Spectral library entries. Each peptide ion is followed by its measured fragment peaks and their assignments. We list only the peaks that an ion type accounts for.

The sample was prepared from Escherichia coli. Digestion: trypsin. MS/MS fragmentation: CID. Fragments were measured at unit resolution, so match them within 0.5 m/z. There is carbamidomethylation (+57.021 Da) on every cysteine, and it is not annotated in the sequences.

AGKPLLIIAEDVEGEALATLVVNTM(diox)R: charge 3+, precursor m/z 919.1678
439.16 13 y3 or b9²⁺
535.09 24 y4-H2O
553.16 58 y4
554.10 19 y4+i
634.16 16 y5-H2O
652.22 43 y5
653.22 15 y5+i
733.29 18 y6-H2O
751.27 64 y6
752.26 25 y6+i
804.09 14 b16²⁺
864.33 22 y7
875.39 9 y16²⁺
895.99 19 b18²⁺
946.64 16 b19²⁺
965.35 25 y8
966.39 11 y8+i
994.20 33 b20-H2O²⁺
1003.09 44 b20²⁺
1036.45 18 y9
1037.52 11 y9+i
1052.65 61 b21²⁺
1088.44 8 y20²⁺
1093.18 23 b22-H2O²⁺
1102.22 100 b22²⁺
1159.17 34 b23²⁺
1209.79 22 b24²⁺
1291.41 11 b25²⁺
Assignment confidence: 0.85

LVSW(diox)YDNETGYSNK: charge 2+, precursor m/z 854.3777
348.15 23 y3
511.17 13 y4
518.19 26 b4
568.14 28 y5
669.23 27 y6
670.21 9 y6+i
681.24 13 b5
682.32 5 b5+i
704.68 9 y11²⁺
739.30 30 y12-H2O²⁺
748.35 80 y12²⁺
796.21 10 b6
798.22 12 y7
845.38 41 precursor-H2O²⁺
912.29 23 y8
913.22 9 y8+i
1022.30 6 b8-NH3
1027.34 33 y9
1028.41 10 y9+i
1039.38 9 b8
1122.33 8 b9-H2O
1140.35 9 b9
1190.29 100 y10
1191.34 41 y10+i
1197.43 5 b10
1342.36 9 b11-H2O
1343.42 10 b11-NH3
1360.44 25 b11
1361.46 9 b11+i
1447.45 5 b12
1495.47 21 y12
1496.50 6 y12+i
Assignment confidence: 0.90